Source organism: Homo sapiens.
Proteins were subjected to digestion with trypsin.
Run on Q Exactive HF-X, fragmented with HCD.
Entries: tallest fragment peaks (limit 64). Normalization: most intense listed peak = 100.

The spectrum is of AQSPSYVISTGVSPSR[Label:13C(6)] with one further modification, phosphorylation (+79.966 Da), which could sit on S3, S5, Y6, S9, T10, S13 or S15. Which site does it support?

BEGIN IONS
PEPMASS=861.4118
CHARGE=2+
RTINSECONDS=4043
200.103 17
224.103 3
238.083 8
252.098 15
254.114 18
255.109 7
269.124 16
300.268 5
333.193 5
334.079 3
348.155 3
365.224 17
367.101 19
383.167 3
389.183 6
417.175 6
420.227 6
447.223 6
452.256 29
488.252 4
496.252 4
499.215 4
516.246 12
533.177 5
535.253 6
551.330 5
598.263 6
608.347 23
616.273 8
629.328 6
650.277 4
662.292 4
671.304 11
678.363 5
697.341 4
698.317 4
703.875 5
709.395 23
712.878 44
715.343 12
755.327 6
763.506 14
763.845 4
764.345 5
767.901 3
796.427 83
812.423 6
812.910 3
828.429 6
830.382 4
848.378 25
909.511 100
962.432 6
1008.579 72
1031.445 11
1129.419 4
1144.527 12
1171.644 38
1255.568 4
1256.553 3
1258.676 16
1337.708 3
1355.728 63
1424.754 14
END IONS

S3 is the modified position, so the peptide reads AQS[Phospho]PSYVISTGVSPSR[Label:13C(6)]. The fragment evidence, b(3) at 367.101, y(12) at 1258.676 and y(13) at 1355.728, agrees with S3 but not with S5. ion(s): b(3) at 367.101, y(11) at 1171.644 and y(13) at 1355.728 | fits: S3 | does not fit: Y6. Ion(s) y(8) at 796.427, y(9) at 909.511 and y(10) at 1008.579: match for S3, no match for S9.

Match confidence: 0.99
Peaks accounted for: 909.511 [y(9)] | 796.427 [y(8)] | 1008.579 [y(10)] | 1355.728 [y(13)] | 712.878 [y(14)-H3PO4 2+] | 1171.644 [y(11)] | 452.256 [y(4)] | 608.347 [y(6)] | 709.395 [y(7)] | 367.101 [b(3)] | 365.224 [y(3)] | 200.103 [b(2)] | 269.124 [b(3)-H3PO4] | 1258.676 [y(12)] | 1424.754 [y(14)-H3PO4] | 715.343 [b(7)-H3PO4] | 616.273 [b(6)-H3PO4] | 812.423 [precursor-H3PO4 2+] | 447.223 [internal-PSYV] | 828.429 [b(8)-H3PO4] | 533.177 [b(5)-H2O] | 551.330 [y(5)] | 678.363 [y(13) 2+] | 1337.708 [y(13)-H2O] | 348.155 [internal-PSY]